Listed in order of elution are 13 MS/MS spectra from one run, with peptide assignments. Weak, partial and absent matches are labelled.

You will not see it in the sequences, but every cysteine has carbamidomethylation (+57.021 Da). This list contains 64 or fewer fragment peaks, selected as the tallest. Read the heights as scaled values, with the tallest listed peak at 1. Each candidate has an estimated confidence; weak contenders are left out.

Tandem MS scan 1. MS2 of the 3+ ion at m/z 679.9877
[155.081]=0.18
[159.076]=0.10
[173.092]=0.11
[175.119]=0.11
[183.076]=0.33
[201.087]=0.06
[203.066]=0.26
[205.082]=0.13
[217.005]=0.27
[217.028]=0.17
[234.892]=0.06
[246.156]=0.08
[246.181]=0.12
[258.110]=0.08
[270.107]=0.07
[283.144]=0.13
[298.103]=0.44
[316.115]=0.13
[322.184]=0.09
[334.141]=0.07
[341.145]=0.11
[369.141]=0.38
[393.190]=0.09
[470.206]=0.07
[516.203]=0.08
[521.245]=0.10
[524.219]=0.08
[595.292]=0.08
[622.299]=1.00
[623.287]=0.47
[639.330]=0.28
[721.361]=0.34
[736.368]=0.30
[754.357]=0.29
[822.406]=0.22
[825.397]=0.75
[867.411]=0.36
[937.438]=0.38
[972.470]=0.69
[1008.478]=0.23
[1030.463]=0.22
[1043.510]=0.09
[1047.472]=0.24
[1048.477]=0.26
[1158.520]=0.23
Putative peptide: NSQGHVIMYADTVTQSMR
Match confidence: firm, 99%
Theoretical neutral mass: 2036.9408 Da
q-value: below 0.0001
Organism: Streptococcus mutans
Neutral mass: 2036.941 Da
Residues whose order the peaks leave open: N1-H5, S16-M17
Fragment matches:
[155.081]=0.18 [?]
[159.076]=0.10 [?]
[173.092]=0.11 [?]
[175.119]=0.11 [y(1)]
[183.076]=0.33 [?]
[201.087]=0.06 [?]
[203.066]=0.26 [?]
[205.082]=0.13 [?]
[217.005]=0.27 [?]
[217.028]=0.17 [?]
[234.892]=0.06 [?]
[246.156]=0.08 [?]
[246.181]=0.12 [?]
[258.110]=0.08 [?]
[270.107]=0.07 [?]
[283.144]=0.13 [?]
[298.103]=0.44 [?]
[316.115]=0.13 [?]
[322.184]=0.09 [?]
[334.141]=0.07 [?]
[341.145]=0.11 [?]
[369.141]=0.38 [?]
[393.190]=0.09 [y(3)]
[470.206]=0.07 [?]
[516.203]=0.08 [?]
[521.245]=0.10 [y(4)]
[524.219]=0.08 [b(5)]
[595.292]=0.08 [a(6)]
[622.299]=1.00 [y(5)]
[623.287]=0.47 [b(6)]
[639.330]=0.28 [?]
[721.361]=0.34 [y(6)]
[736.368]=0.30 [b(7)]
[754.357]=0.29 [?]
[822.406]=0.22 [y(7)]
[825.397]=0.75 [?]
[867.411]=0.36 [b(8)]
[937.438]=0.38 [y(8)]
[972.470]=0.69 [?]
[1008.478]=0.23 [y(9)]
[1030.463]=0.22 [b(9)]
[1043.510]=0.09 [?]
[1047.472]=0.24 [?]
[1048.477]=0.26 [?]
[1158.520]=0.23 [?]

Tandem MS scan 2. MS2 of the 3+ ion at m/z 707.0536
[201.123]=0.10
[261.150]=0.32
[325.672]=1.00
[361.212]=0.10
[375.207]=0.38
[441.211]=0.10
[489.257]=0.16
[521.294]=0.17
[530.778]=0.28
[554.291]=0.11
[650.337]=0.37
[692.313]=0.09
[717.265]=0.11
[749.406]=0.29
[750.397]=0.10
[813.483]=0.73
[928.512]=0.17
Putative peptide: RAVGHEVIDTLDPSQQIIK
Match confidence: good, 90%
Theoretical neutral mass: 2118.1433 Da
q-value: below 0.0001
Organism: Streptococcus mutans
Neutral mass: 2118.139 Da
Residues whose order the peaks leave open: R1-H5, I8-D9, T10-L11, P13-K19
Fragment matches:
[201.123]=0.10 [?]
[261.150]=0.32 [b(5)²⁺]
[325.672]=1.00 [b(6)²⁺]
[361.212]=0.10 [?]
[375.207]=0.38 [b(7)²⁺]
[441.211]=0.10 [int(PSQQ)]
[489.257]=0.16 [b(9)²⁺]
[521.294]=0.17 [b(5)]
[530.778]=0.28 [b(10)-H2O²⁺]
[554.291]=0.11 [int(PSQQI)]
[650.337]=0.37 [b(6)]
[692.313]=0.09 [?]
[717.265]=0.11 [?]
[749.406]=0.29 [b(7)]
[750.397]=0.10 [?]
[813.483]=0.73 [y(7)]
[928.512]=0.17 [y(8)]

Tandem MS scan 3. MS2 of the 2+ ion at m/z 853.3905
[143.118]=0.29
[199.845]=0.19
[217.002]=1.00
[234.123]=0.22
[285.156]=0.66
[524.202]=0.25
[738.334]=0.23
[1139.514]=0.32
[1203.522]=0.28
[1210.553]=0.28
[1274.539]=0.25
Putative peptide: GINFASTNYTIDM[Oxidation]DK
Match confidence: good, 90%
Theoretical neutral mass: 1704.7665 Da
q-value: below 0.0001
Organism: Streptococcus mutans
Neutral mass: 1704.766 Da
Residues whose order the peaks leave open: G1-N3, F4-A5, S6-Y9, T10-I11, D12-K15
Fragment matches:
[143.118]=0.29 [a(2)]
[199.845]=0.19 [?]
[217.002]=1.00 [?]
[234.123]=0.22 [?]
[285.156]=0.66 [b(3)]
[524.202]=0.25 [y(4)]
[738.334]=0.23 [y(6)]
[1139.514]=0.32 [y(10)-CH4SO]
[1203.522]=0.28 [y(10)]
[1210.553]=0.28 [y(11)-CH4SO]
[1274.539]=0.25 [?]

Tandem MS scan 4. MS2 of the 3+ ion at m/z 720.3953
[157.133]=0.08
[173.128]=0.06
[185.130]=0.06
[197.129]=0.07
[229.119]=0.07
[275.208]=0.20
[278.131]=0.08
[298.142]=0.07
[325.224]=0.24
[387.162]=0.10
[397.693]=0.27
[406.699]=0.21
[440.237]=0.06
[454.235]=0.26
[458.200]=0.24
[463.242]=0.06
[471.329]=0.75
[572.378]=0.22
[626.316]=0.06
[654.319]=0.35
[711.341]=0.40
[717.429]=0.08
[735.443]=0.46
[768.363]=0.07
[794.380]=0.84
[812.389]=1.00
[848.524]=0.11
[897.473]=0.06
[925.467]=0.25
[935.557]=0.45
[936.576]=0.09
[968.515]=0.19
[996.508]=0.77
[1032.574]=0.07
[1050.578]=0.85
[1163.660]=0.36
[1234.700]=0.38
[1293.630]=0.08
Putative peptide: RDDAPVGTLAIDSIYTPVKK
Match confidence: firm, 99%
Theoretical neutral mass: 2158.1634 Da
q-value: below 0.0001
Organism: Streptococcus mutans
Neutral mass: 2158.164 Da
Residues whose order the peaks leave open: R1-D3, P17-V18
Fragment matches:
[157.133]=0.08 [int(LA-CO)]
[173.128]=0.06 [?]
[185.130]=0.06 [int(LA)]
[197.129]=0.07 [int(PV)]
[229.119]=0.07 [int(ID)]
[275.208]=0.20 [y(2)]
[278.131]=0.08 [b(5)²⁺]
[298.142]=0.07 [?]
[325.224]=0.24 [int(PVK)]
[387.162]=0.10 [b(3)]
[397.693]=0.27 [b(8)-H2O²⁺]
[406.699]=0.21 [b(8)²⁺]
[440.237]=0.06 [?]
[454.235]=0.26 [b(9)-H2O²⁺]
[458.200]=0.24 [b(4)]
[463.242]=0.06 [b(9)²⁺]
[471.329]=0.75 [y(4)]
[572.378]=0.22 [y(5)]
[626.316]=0.06 [?]
[654.319]=0.35 [b(6)]
[711.341]=0.40 [b(7)]
[717.429]=0.08 [y(6)-H2O]
[735.443]=0.46 [y(6)]
[768.363]=0.07 [?]
[794.380]=0.84 [b(8)-H2O]
[812.389]=1.00 [b(8)]
[848.524]=0.11 [y(7)]
[897.473]=0.06 [a(9)]
[925.467]=0.25 [b(9)]
[935.557]=0.45 [y(8)]
[936.576]=0.09 [?]
[968.515]=0.19 [a(10)]
[996.508]=0.77 [b(10)]
[1032.574]=0.07 [y(9)-H2O]
[1050.578]=0.85 [y(9)]
[1163.660]=0.36 [y(10)]
[1234.700]=0.38 [y(11)]
[1293.630]=0.08 [b(13)-H2O]

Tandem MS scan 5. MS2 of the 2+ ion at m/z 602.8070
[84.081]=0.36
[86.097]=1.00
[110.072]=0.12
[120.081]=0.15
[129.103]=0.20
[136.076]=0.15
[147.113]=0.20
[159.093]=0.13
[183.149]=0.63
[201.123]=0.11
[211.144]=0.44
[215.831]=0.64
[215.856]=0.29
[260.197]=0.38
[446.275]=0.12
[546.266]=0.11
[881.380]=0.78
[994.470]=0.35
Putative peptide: IPIFDEDDLK
Match confidence: firm, 99%
Theoretical neutral mass: 1203.6023 Da
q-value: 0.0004
Organism: Streptococcus mutans
Neutral mass: 1203.599 Da
Residues whose order the peaks leave open: I3-D8
Fragment matches:
[84.081]=0.36 [imm K-NH3]
[86.097]=1.00 [imm L/I]
[110.072]=0.12 [?]
[120.081]=0.15 [imm F]
[129.103]=0.20 [y(1)-H2O]
[136.076]=0.15 [?]
[147.113]=0.20 [y(1)]
[159.093]=0.13 [?]
[183.149]=0.63 [a(2)]
[201.123]=0.11 [?]
[211.144]=0.44 [b(2)]
[215.831]=0.64 [?]
[215.856]=0.29 [?]
[260.197]=0.38 [y(2)]
[446.275]=0.12 [?]
[546.266]=0.11 [y(9)²⁺]
[881.380]=0.78 [?]
[994.470]=0.35 [y(8)]

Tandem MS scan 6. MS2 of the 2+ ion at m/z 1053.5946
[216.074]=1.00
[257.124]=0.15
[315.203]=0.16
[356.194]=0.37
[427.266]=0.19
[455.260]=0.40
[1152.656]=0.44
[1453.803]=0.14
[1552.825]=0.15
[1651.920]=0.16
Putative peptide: VGAGAVVVSDVPADVTVVGVPAK
Match confidence: tentative, 60%
Neutral mass: 2105.175 Da
Fragment matches:
[216.074]=1.00 [?]
[257.124]=0.15 [int(GAGA)]
[315.203]=0.16 [y(3)]
[356.194]=0.37 [b(5)]
[427.266]=0.19 [a(6)]
[455.260]=0.40 [b(6)]
[1152.656]=0.44 [y(12)]
[1453.803]=0.14 [y(15)]
[1552.825]=0.15 [?]
[1651.920]=0.16 [y(17)]

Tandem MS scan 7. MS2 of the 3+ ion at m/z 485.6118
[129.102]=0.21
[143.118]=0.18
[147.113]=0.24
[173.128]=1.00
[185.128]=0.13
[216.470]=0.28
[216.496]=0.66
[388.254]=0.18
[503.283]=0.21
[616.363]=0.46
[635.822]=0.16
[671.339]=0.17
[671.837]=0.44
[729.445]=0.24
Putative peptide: AQEVANILIDAGIK
Match confidence: good, 90%
Theoretical neutral mass: 1453.8140 Da
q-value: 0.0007
Organism: Streptococcus mutans
Neutral mass: 1453.814 Da
Residues whose order the peaks leave open: A1-I7, A11-I13
Fragment matches:
[129.102]=0.21 [y(1)-H2O]
[143.118]=0.18 [?]
[147.113]=0.24 [y(1)]
[173.128]=1.00 [?]
[185.128]=0.13 [?]
[216.470]=0.28 [?]
[216.496]=0.66 [?]
[388.254]=0.18 [y(4)]
[503.283]=0.21 [y(5)]
[616.363]=0.46 [y(6)]
[635.822]=0.16 [?]
[671.339]=0.17 [?]
[671.837]=0.44 [?]
[729.445]=0.24 [y(7)]

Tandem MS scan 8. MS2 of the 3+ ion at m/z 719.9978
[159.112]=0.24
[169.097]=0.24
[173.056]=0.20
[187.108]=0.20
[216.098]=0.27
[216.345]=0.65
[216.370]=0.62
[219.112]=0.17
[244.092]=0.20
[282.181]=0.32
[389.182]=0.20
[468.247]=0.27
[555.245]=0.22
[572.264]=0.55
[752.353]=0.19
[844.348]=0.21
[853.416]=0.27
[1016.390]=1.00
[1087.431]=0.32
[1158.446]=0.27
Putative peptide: DGATNIPAIFAAGDCTDSAYK
Match confidence: good, 90%
Theoretical neutral mass: 2156.9684 Da
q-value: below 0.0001
Neutral mass: 2156.972 Da
Residues whose order the peaks leave open: D1-G2, T4-I6, P7-A11, G13-D14, C15-D17, S18-K21
Fragment matches:
[159.112]=0.24 [?]
[169.097]=0.24 [int(PA)]
[173.056]=0.20 [b(2)]
[187.108]=0.20 [?]
[216.098]=0.27 [a(3)]
[216.345]=0.65 [?]
[216.370]=0.62 [?]
[219.112]=0.17 [int(FA)]
[244.092]=0.20 [b(3)]
[282.181]=0.32 [int(IPA)]
[389.182]=0.20 [?]
[468.247]=0.27 [y(4)]
[555.245]=0.22 [b(6)-NH3]
[572.264]=0.55 [b(6)]
[752.353]=0.19 [?]
[844.348]=0.21 [y(7)]
[853.416]=0.27 [?]
[1016.390]=1.00 [y(9)]
[1087.431]=0.32 [y(10)]
[1158.446]=0.27 [?]

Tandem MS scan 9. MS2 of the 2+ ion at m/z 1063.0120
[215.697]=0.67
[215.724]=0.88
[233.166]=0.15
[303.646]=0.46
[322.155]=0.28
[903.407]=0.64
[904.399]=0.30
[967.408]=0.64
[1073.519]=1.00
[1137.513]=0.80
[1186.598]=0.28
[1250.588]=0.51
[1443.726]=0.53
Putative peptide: IFNNESGLLGISELSNDM[Oxidation]R
Match confidence: tentative, 60%
Neutral mass: 2124.009 Da
Fragment matches:
[215.697]=0.67 [?]
[215.724]=0.88 [?]
[233.166]=0.15 [a(2)]
[303.646]=0.46 [?]
[322.155]=0.28 [y(2)]
[903.407]=0.64 [?]
[904.399]=0.30 [?]
[967.408]=0.64 [y(8)]
[1073.519]=1.00 [y(10)-CH4SO]
[1137.513]=0.80 [y(10)]
[1186.598]=0.28 [y(11)-CH4SO]
[1250.588]=0.51 [y(11)]
[1443.726]=0.53 [?]

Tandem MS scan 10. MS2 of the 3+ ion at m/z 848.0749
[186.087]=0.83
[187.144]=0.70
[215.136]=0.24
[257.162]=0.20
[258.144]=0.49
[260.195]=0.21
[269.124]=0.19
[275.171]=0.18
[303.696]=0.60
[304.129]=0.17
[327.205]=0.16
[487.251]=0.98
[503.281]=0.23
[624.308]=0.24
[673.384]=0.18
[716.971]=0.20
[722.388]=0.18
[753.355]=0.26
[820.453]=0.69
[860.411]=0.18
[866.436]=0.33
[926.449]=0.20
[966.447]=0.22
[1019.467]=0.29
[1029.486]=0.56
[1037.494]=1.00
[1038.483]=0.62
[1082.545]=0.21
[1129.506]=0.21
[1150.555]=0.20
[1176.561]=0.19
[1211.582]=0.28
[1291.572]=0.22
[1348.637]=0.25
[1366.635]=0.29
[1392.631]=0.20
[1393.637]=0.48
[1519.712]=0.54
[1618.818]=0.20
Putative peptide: TIQEHIEDAITDFYLEHPDQK
Match confidence: firm, 99%
Theoretical neutral mass: 2541.2023 Da
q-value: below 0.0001
Organism: Streptococcus mutans
Neutral mass: 2541.203 Da
Residues whose order the peaks leave open: T1-I2, Q3-I6, E7-D8, P18-D19, Q20-K21
Fragment matches:
[186.087]=0.83 [?]
[187.144]=0.70 [a(2)]
[215.136]=0.24 [b(2)]
[257.162]=0.20 [y(2)-H2O]
[258.144]=0.49 [y(2)-NH3]
[260.195]=0.21 [?]
[269.124]=0.19 [?]
[275.171]=0.18 [y(2)]
[303.696]=0.60 [?]
[304.129]=0.17 [?]
[327.205]=0.16 [?]
[487.251]=0.98 [y(4)]
[503.281]=0.23 [?]
[624.308]=0.24 [y(5)]
[673.384]=0.18 [?]
[716.971]=0.20 [?]
[722.388]=0.18 [b(6)]
[753.355]=0.26 [y(6)]
[820.453]=0.69 [?]
[860.411]=0.18 [?]
[866.436]=0.33 [y(7)]
[926.449]=0.20 [?]
[966.447]=0.22 [b(8)]
[1019.467]=0.29 [b(9)-H2O]
[1029.486]=0.56 [y(8)]
[1037.494]=1.00 [b(9)]
[1038.483]=0.62 [?]
[1082.545]=0.21 [?]
[1129.506]=0.21 [?]
[1150.555]=0.20 [b(10)]
[1176.561]=0.19 [y(9)]
[1211.582]=0.28 [?]
[1291.572]=0.22 [y(10)]
[1348.637]=0.25 [b(12)-H2O]
[1366.635]=0.29 [b(12)]
[1392.631]=0.20 [y(11)]
[1393.637]=0.48 [?]
[1519.712]=0.54 [?]
[1618.818]=0.20 [?]

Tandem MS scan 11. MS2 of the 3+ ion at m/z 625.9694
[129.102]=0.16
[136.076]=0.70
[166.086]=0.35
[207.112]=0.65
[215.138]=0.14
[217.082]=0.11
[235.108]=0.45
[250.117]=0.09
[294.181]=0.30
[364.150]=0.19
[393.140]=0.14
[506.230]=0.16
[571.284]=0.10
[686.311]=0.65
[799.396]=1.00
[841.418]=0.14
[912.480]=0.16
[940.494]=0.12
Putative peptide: AYEIAATDEIIDNYFK
Match confidence: good, 90%
Theoretical neutral mass: 1874.8938 Da
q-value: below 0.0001
Organism: Streptococcus mutans
Neutral mass: 1874.886 Da
Residues whose order the peaks leave open: A1-Y2, I4-E9, N13-Y14, F15-K16
Fragment matches:
[129.102]=0.16 [y(1)-H2O]
[136.076]=0.70 [imm Y]
[166.086]=0.35 [?]
[207.112]=0.65 [a(2)]
[215.138]=0.14 [?]
[217.082]=0.11 [int(TD)]
[235.108]=0.45 [b(2)]
[250.117]=0.09 [?]
[294.181]=0.30 [y(2)]
[364.150]=0.19 [b(3)]
[393.140]=0.14 [int(DNY)]
[506.230]=0.16 [?]
[571.284]=0.10 [y(4)]
[686.311]=0.65 [y(5)]
[799.396]=1.00 [y(6)]
[841.418]=0.14 [?]
[912.480]=0.16 [y(7)]
[940.494]=0.12 [?]

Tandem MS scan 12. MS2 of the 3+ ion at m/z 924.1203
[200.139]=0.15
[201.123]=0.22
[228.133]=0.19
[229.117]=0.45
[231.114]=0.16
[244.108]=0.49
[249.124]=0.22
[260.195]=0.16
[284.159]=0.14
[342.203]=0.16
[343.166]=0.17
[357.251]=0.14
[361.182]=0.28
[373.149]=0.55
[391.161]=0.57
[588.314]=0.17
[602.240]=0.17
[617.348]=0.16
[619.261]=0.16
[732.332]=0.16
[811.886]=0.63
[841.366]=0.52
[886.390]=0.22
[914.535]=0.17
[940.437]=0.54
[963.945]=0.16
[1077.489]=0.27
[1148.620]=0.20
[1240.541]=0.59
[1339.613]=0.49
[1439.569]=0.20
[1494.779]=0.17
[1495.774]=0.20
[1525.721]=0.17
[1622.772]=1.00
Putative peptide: EFNIDLIMTAPSVVYHVYTTDGER
Match confidence: good, 90%
Theoretical neutral mass: 2769.3320 Da
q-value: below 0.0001
Organism: Streptococcus mutans
Neutral mass: 2769.339 Da
Residues whose order the peaks leave open: E1-N3, I4-D5, L6-A10, S12-V13, Y18-D21, G22-R24
Fragment matches:
[200.139]=0.15 [int(NI-CO)]
[201.123]=0.22 [int(ID-CO)]
[228.133]=0.19 [int(NI)]
[229.117]=0.45 [int(ID)]
[231.114]=0.16 [?]
[244.108]=0.49 [?]
[249.124]=0.22 [a(2)]
[260.195]=0.16 [?]
[284.159]=0.14 [int(PSV)]
[342.203]=0.16 [int(IDL)]
[343.166]=0.17 [y(3)-H2O]
[357.251]=0.14 [?]
[361.182]=0.28 [y(3)]
[373.149]=0.55 [b(3)-H2O]
[391.161]=0.57 [b(3)]
[588.314]=0.17 [?]
[602.240]=0.17 [b(5)-NH3]
[617.348]=0.16 [?]
[619.261]=0.16 [b(5)]
[732.332]=0.16 [?]
[811.886]=0.63 [y(14)²⁺]
[841.366]=0.52 [y(7)]
[886.390]=0.22 [?]
[914.535]=0.17 [?]
[940.437]=0.54 [y(8)]
[963.945]=0.16 [?]
[1077.489]=0.27 [y(9)]
[1148.620]=0.20 [?]
[1240.541]=0.59 [y(10)]
[1339.613]=0.49 [y(11)]
[1439.569]=0.20 [?]
[1494.779]=0.17 [?]
[1495.774]=0.20 [?]
[1525.721]=0.17 [y(13)]
[1622.772]=1.00 [y(14)]

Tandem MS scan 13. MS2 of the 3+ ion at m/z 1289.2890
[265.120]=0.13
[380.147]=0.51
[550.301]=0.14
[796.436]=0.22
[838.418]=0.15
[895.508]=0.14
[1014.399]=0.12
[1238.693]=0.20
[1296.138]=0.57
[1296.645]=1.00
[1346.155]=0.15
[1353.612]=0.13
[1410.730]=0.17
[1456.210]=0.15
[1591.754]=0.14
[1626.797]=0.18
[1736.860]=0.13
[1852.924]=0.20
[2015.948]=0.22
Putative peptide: TYDFSAGDVGYVPNVAGHYVQNTGDETLVFVEVFR
Match confidence: good, 90%
Theoretical neutral mass: 3864.8271 Da
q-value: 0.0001
Organism: Streptococcus mutans
Neutral mass: 3864.845 Da
Residues whose order the peaks leave open: T1-Y2, F4-S5, A6-V12, P13-Y19, V20-T23, G24-D25, E26-L28, F30-V31, E32-R35
Fragment matches:
[265.120]=0.13 [b(2)]
[380.147]=0.51 [b(3)]
[550.301]=0.14 [y(4)]
[796.436]=0.22 [y(6)]
[838.418]=0.15 [?]
[895.508]=0.14 [y(7)]
[1014.399]=0.12 [?]
[1238.693]=0.20 [y(10)]
[1296.138]=0.57 [y(23)²⁺]
[1296.645]=1.00 [y(23)²⁺ iso1]
[1346.155]=0.15 [?]
[1353.612]=0.13 [?]
[1410.730]=0.17 [y(12)]
[1456.210]=0.15 [?]
[1591.754]=0.14 [?]
[1626.797]=0.18 [y(30)²⁺]
[1736.860]=0.13 [y(15)-NH3]
[1852.924]=0.20 [y(16)]
[2015.948]=0.22 [?]

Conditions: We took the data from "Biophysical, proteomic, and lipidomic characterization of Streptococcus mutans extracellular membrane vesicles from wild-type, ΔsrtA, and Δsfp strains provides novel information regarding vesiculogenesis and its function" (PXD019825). Derived from Streptococcus mutans serotype C. Conditions of this sample: material: cytoplasmic membrane; medium: Terleckyj defined medium; genotype: sfp deletion. Enzyme: trypsin. Measured on Q Exactive HF.